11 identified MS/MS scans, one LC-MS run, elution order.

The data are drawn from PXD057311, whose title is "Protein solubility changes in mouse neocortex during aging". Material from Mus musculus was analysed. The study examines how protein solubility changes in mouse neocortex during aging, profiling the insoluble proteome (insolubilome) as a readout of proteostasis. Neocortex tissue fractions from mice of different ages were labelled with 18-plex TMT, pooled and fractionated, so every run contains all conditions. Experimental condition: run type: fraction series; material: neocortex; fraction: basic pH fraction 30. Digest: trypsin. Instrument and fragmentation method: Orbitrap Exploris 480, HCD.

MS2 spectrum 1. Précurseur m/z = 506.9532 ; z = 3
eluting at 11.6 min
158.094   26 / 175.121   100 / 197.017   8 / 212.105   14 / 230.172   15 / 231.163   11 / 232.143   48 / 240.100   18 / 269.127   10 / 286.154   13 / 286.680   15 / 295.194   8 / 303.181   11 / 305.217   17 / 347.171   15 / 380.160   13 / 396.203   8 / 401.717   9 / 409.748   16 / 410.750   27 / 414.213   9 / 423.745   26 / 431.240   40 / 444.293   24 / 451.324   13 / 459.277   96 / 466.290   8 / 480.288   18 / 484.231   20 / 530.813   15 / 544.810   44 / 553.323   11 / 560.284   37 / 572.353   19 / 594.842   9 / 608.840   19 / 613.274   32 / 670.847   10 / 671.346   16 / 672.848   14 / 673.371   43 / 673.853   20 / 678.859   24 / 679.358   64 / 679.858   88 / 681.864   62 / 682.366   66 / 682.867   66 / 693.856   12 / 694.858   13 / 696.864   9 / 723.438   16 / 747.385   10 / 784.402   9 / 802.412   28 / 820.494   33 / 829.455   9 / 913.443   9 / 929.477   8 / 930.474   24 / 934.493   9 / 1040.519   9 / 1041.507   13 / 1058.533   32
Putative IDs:
* [TMTpro]-RQQELEQQR (prob. 0.99)
Mods: a TMTpro tag on the N-terminus | Monoisotopic mass: 1517.8235 Da | Explained intensity: 38% | Organism: Mus musculus | Precursor neutral mass: 1517.838 Da
What each peak is: y1-NH3 = 158.094; y1 = 175.121; b1²⁺ = 231.163; y2-NH3 = 286.154; b2-NH3²⁺ = 286.680; b2²⁺ = 295.194; y2 = 303.181; tag ion = 305.217; y3-NH3 = 414.213; b4²⁺ = 423.745; y3 = 431.240; b5²⁺ = 480.288; b6²⁺ = 544.810; y4 = 560.284; b2-NH3 = 572.353; b7²⁺ = 608.840; y5 = 673.371; y6-H2O = 784.402; y6 = 802.412; b4-NH3 = 829.455; y7-NH3 = 913.443; y7 = 930.474; y8-H2O = 1040.519; y8-NH3 = 1041.507; y8 = 1058.533

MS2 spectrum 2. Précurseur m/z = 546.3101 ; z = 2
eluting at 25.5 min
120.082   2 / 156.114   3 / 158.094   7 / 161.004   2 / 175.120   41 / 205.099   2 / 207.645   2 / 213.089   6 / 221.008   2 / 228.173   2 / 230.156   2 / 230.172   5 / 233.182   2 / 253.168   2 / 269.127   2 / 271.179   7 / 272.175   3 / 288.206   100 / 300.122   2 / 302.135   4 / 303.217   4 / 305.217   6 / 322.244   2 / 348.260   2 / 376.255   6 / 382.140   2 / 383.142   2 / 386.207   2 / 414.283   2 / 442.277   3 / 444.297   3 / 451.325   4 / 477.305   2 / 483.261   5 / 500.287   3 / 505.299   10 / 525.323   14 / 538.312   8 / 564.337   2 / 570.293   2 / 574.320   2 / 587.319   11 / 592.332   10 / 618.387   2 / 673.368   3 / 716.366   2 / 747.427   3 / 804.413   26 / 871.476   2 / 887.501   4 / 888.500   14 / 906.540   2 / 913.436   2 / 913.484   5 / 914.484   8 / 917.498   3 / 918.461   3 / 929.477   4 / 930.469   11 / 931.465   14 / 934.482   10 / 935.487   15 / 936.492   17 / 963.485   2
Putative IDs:
* [TMTpro]-AESPDLR (prob. 0.95)
Mods: a TMTpro tag on the N-terminus | Monoisotopic mass: 1090.5943 Da | Explained intensity: 56% | Organism: Mus musculus | Precursor neutral mass: 1090.606 Da
What each peak is: y1-NH3 = 158.094; y1 = 175.120; internal PD = 213.089; y2-NH3 = 271.179; y2 = 288.206; internal SPD = 300.122; tag ion = 305.217; a1 = 348.260; b1 = 376.255; y3-NH3 = 386.207; a2 = 477.305; y4-NH3 = 483.261; y4 = 500.287; b2 = 505.299; a3 = 564.337; y5-NH3 = 570.293; b3-H2O = 574.320; y5 = 587.319; b3 = 592.332; y6 = 716.366; b5 = 804.413; b6 = 917.498

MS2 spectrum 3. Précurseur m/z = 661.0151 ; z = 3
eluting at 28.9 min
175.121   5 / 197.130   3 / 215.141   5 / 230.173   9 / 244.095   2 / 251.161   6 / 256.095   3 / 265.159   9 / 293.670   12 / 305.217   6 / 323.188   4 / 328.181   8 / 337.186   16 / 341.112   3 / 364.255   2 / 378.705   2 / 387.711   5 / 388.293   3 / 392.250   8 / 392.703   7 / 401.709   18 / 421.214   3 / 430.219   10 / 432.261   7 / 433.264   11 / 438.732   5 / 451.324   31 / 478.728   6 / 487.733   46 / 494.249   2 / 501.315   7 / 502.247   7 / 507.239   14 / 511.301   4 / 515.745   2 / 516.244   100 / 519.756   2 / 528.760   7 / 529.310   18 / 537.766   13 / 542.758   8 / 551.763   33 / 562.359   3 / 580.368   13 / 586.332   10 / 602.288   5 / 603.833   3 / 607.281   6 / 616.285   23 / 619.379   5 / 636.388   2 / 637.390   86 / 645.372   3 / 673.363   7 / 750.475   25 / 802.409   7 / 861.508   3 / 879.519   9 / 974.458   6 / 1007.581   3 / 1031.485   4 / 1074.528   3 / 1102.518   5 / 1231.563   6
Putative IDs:
* [TMTpro]-SHGSEGDGAEIGEK[TMTpro] (prob. 0.99)
Mods: a TMTpro tag on the N-terminus and a TMTpro tag on K14 | Monoisotopic mass: 1980.0045 Da | Explained intensity: 84% | Organism: Mus musculus | Precursor neutral mass: 1980.023 Da
What each peak is: internal DGA = 244.095; b2²⁺ = 265.159; b3²⁺ = 293.670; tag ion = 305.217; b4-H2O²⁺ = 328.181; b4²⁺ = 337.186; a1 = 364.255; b1 = 392.250; b5-H2O²⁺ = 392.703; b5²⁺ = 401.709; b6-H2O²⁺ = 421.214; b6²⁺ = 430.219; y1 = 451.324; b7-H2O²⁺ = 478.728; b7²⁺ = 487.733; a2 = 501.315; b8-H2O²⁺ = 507.239; b2-H2O = 511.301; b8²⁺ = 516.244; b2 = 529.310; b9-H2O²⁺ = 542.758; b9²⁺ = 551.763; y2-H2O = 562.359; y2 = 580.368; b3 = 586.332; b10-H2O²⁺ = 607.281; b10²⁺ = 616.285; y3-H2O = 619.379; y3 = 637.390; a4 = 645.372; b4 = 673.363; y4 = 750.475; b5 = 802.409; y5-H2O = 861.508; y5 = 879.519; b7 = 974.458; y7 = 1007.581; b8 = 1031.485; a9 = 1074.528; b9 = 1102.518; b10 = 1231.563

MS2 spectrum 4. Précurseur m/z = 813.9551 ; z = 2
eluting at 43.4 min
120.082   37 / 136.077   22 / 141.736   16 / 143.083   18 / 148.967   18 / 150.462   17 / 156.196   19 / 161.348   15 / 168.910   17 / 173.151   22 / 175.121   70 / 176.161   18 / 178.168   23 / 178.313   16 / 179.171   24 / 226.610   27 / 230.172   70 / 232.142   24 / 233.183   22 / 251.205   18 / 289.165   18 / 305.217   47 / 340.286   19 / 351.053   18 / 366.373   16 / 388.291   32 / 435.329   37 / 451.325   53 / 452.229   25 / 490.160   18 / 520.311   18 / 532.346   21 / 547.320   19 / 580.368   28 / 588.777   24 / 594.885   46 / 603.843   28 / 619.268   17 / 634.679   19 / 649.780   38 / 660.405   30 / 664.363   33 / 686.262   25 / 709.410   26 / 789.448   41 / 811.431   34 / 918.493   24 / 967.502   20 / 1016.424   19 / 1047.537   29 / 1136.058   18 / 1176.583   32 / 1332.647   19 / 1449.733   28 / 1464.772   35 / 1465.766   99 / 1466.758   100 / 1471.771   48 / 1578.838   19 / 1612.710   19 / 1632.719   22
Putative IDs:
* [TMTpro]-GGQLEEEEK[TMTpro] (prob. 0.99)
Mods: a TMTpro tag on the N-terminus and a TMTpro tag on K9 | Monoisotopic mass: 1625.8758 Da | Explained intensity: 20% | Organism: Mus musculus | Precursor neutral mass: 1625.896 Da
What each peak is: tag ion = 305.217; y1 = 451.325; b3 = 547.320; y2 = 580.368; b4 = 660.405; y3 = 709.410; b5 = 789.448; b6 = 918.493; y5 = 967.502; b7 = 1047.537; b8 = 1176.583

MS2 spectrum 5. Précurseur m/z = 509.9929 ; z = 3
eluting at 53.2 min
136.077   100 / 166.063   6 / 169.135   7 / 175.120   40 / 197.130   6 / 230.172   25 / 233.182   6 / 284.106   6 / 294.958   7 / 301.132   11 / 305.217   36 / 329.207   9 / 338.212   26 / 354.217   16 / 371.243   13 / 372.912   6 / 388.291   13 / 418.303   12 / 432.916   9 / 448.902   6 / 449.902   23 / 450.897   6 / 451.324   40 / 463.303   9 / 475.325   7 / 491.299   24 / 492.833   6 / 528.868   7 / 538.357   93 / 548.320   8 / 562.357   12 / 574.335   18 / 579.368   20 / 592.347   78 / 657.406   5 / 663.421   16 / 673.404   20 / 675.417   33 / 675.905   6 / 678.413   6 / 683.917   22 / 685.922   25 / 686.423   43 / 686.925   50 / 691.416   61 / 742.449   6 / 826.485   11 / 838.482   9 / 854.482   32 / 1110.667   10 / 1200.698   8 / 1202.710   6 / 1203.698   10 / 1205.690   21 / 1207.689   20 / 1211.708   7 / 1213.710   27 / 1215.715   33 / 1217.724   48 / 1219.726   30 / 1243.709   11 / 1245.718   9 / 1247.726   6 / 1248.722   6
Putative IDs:
* [TMTpro]-LGSYK[TMTpro]PVR (prob. 0.95)
Mods: a TMTpro tag on the N-terminus and a TMTpro tag on K5 | Monoisotopic mass: 1526.9430 Da | Explained intensity: 20% | Organism: Mus musculus | Precursor neutral mass: 1526.957 Da
What each peak is: imm(Y) = 136.077; y1 = 175.120; tag ion = 305.217; y3-NH3 = 354.217; y3 = 371.243; b1 = 418.303; b2 = 475.325; b3 = 562.357; b5²⁺ = 579.368; y7 = 1110.667

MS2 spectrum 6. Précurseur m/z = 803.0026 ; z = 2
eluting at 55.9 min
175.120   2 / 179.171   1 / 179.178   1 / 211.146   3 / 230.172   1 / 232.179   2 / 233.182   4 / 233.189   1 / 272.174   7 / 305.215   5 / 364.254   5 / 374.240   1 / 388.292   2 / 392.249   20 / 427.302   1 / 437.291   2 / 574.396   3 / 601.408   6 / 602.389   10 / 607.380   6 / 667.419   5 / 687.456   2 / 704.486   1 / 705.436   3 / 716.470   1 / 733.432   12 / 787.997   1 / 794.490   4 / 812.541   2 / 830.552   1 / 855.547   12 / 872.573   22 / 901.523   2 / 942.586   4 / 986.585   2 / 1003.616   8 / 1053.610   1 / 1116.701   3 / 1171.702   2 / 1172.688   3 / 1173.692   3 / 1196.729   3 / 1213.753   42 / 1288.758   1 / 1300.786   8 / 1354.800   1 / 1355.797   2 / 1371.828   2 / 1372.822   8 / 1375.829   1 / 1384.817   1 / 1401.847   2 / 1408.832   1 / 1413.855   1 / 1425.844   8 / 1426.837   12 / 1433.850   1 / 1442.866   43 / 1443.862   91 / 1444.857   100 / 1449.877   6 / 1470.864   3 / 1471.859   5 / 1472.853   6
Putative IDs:
* [TMTpro]-SPLMPAK[TMTpro]PR (prob. 0.99)
Mods: a TMTpro tag on the N-terminus and a TMTpro tag on K7 | Monoisotopic mass: 1603.9729 Da | Explained intensity: 36% | Organism: Mus musculus | Precursor neutral mass: 1603.991 Da
What each peak is: y1 = 175.120; y2 = 272.174; tag ion = 305.215; a1 = 364.254; b1 = 392.249; a3 = 574.396; internal PAK[TMTpro] = 601.408; b3 = 602.389; y8²⁺ = 607.380; b7²⁺ = 667.419; y3-NH3 = 687.456; y3 = 704.486; a4 = 705.436; b4 = 733.432; precursor-NH3²⁺ = 794.490; y5-NH3 = 855.547; y5 = 872.573; b6 = 901.523; internal PLMPAK[TMTpro] = 942.586; y6-NH3 = 986.585; y6 = 1003.616; y7 = 1116.701; y8-NH3 = 1196.729; y8 = 1213.753; b8-NH3 = 1413.855

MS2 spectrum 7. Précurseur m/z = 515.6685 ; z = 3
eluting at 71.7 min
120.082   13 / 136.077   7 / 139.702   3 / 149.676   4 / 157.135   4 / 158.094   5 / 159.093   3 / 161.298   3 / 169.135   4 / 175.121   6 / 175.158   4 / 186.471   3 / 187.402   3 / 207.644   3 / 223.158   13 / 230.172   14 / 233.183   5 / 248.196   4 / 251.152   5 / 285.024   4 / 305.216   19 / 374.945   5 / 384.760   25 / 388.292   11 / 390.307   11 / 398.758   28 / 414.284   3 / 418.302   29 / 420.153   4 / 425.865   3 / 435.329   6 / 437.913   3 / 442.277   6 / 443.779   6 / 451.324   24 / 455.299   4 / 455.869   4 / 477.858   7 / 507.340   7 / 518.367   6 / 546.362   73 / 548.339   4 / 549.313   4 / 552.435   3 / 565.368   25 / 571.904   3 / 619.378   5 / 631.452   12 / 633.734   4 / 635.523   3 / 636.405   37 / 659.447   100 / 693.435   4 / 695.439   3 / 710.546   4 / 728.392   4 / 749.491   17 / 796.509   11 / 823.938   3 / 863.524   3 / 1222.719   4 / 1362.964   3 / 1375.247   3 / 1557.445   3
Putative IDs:
* [TMTpro]-IQLHLANK[TMTpro] (prob. 0.99)
Mods: a TMTpro tag on the N-terminus and a TMTpro tag on K8 | Monoisotopic mass: 1543.9695 Da | Explained intensity: 65% | Organism: Mus musculus | Precursor neutral mass: 1543.984 Da
What each peak is: internal LH-CO = 223.158; internal LH = 251.152; tag ion = 305.216; a1 = 390.307; b4²⁺ = 398.758; b1 = 418.302; y5²⁺ = 443.779; y1 = 451.324; b5²⁺ = 455.299; a2 = 518.367; b2 = 546.362; y2-NH3 = 548.339; y2 = 565.368; y3-NH3 = 619.378; a3 = 631.452; y3 = 636.405; b3 = 659.447; y4 = 749.491; b4 = 796.509

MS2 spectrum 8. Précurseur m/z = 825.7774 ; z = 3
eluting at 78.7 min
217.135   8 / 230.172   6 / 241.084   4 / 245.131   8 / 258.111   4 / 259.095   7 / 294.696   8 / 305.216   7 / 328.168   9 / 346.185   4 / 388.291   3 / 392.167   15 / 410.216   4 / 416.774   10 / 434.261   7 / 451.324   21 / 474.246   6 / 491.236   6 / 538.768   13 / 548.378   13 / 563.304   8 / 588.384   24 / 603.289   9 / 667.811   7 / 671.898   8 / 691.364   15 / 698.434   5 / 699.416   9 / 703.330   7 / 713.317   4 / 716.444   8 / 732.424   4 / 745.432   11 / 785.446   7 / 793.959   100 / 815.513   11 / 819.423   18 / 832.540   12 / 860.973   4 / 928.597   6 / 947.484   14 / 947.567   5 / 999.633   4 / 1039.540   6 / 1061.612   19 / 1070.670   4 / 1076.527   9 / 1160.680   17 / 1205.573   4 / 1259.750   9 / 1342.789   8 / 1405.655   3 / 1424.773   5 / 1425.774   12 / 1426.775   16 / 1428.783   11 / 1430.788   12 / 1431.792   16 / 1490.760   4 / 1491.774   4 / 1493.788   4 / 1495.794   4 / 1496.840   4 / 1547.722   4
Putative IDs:
* [TMTpro]-EEQQQEEEAAALVQHK[TMTpro] (prob. 0.99)
Mods: a TMTpro tag on the N-terminus and a TMTpro tag on K16 | Monoisotopic mass: 2474.2898 Da | Explained intensity: 29% | Organism: Mus musculus | Precursor neutral mass: 2474.310 Da
What each peak is: y2²⁺ = 294.696; tag ion = 305.216; b1 = 434.261; y1 = 451.324; b2 = 563.304; y2 = 588.384; b3 = 691.364; y3-H2O = 698.434; y3-NH3 = 699.416; y3 = 716.444; y4 = 815.513; b4 = 819.423; y5 = 928.597; b5 = 947.484; y6 = 999.633; y7 = 1070.670; b6 = 1076.527; b7 = 1205.573; b9 = 1405.655; b11 = 1547.722

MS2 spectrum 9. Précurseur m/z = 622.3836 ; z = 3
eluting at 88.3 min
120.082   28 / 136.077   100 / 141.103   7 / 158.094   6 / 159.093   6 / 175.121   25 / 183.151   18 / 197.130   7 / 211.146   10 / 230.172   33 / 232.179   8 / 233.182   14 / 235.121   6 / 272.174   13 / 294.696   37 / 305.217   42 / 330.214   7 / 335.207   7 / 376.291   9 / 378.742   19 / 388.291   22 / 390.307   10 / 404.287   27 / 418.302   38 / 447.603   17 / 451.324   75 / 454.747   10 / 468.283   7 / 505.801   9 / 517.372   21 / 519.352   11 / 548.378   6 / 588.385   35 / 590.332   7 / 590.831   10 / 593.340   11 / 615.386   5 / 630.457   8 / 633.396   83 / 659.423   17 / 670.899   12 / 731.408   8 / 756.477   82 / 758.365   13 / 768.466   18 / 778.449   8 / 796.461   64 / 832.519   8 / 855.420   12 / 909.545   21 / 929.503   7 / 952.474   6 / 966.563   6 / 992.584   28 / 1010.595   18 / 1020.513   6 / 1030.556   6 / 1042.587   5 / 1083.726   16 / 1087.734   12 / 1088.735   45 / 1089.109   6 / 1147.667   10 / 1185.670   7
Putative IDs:
* [TMTpro]-ITNYLTVPAHK[TMTpro] (prob. 0.99)
Mods: a TMTpro tag on the N-terminus and a TMTpro tag on K11 | Monoisotopic mass: 1864.1068 Da | Explained intensity: 58% | Organism: Mus musculus | Precursor neutral mass: 1864.129 Da
What each peak is: imm(Y) = 136.077; internal VP = 197.130; y2²⁺ = 294.696; tag ion = 305.217; y3²⁺ = 330.214; y4²⁺ = 378.742; a1 = 390.307; b1 = 418.302; y1 = 451.324; b2 = 519.352; y2 = 588.385; b3-H2O = 615.386; b3 = 633.396; y3 = 659.423; y4 = 756.477; a4 = 768.466; b4-H2O = 778.449; b4 = 796.461; b5 = 909.545; b6-H2O = 992.584; b6 = 1010.595

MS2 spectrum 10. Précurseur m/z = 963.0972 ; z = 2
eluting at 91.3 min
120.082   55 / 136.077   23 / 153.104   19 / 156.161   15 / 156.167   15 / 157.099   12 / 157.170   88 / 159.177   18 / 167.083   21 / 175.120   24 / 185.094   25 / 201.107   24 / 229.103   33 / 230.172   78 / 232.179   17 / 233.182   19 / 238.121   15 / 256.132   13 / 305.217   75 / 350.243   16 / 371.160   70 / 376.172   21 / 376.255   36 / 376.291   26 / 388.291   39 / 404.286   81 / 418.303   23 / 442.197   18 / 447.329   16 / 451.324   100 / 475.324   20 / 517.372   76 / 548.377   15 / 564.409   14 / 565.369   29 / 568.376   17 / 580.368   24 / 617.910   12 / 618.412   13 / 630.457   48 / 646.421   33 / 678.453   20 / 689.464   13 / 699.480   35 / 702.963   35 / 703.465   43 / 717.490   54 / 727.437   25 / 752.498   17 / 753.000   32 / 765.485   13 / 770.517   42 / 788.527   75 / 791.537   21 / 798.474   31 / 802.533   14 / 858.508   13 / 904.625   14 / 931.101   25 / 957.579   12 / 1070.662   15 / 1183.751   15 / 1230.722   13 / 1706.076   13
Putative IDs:
* [TMTpro]-AVM[Oxidation]VSNVLLINK[TMTpro] (prob. 0.90)
Mods: a TMTpro tag on the N-terminus, oxidation on M3 and a TMTpro tag on K12 | Monoisotopic mass: 1924.1677 Da | Explained intensity: 22% | Organism: Mus musculus | Precursor neutral mass: 1924.180 Da
What each peak is: tag ion = 305.217; b1 = 376.255; a2 = 447.329; y1 = 451.324; b2 = 475.324; y2 = 565.369; y3 = 678.453; y4 = 791.537; b6-CH4SO = 858.508; y5 = 904.625; precursor-CH4SO²⁺ = 931.101; b7-CH4SO = 957.579; b8-CH4SO = 1070.662; b9-CH4SO = 1183.751; b9-NH3 = 1230.722

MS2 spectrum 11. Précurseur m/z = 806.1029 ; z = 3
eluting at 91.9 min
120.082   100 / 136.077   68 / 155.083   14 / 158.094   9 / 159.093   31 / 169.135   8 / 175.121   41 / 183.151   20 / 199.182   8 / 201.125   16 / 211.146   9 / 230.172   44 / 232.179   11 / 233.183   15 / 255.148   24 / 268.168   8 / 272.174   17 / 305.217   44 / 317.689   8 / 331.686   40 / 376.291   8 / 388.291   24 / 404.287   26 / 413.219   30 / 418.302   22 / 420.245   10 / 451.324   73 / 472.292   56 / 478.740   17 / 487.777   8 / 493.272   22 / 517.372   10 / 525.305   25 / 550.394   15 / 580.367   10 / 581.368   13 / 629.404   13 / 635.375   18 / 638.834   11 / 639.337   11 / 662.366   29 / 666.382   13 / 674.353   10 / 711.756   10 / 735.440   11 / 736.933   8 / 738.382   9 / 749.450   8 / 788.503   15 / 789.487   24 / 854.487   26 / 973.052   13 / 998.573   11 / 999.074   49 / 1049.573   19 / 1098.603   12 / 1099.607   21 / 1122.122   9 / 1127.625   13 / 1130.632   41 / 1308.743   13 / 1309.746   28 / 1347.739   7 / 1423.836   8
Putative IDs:
* [TMTpro]-GYHYMLANLGFTDIVLER (prob. 0.90)
Mods: a TMTpro tag on the N-terminus | Monoisotopic mass: 2415.2581 Da | Explained intensity: 33% | Organism: Mus musculus | Precursor neutral mass: 2415.287 Da
What each peak is: imm(F) = 120.082; imm(Y) = 136.077; y1-NH3 = 158.094; y1 = 175.121; tag ion = 305.217; b3²⁺ = 331.686; b4²⁺ = 413.219; b5²⁺ = 478.740; y8-H2O²⁺ = 487.777; b2 = 525.305; y5 = 629.404; b3 = 662.366; y9 = 1049.573; y12 = 1347.739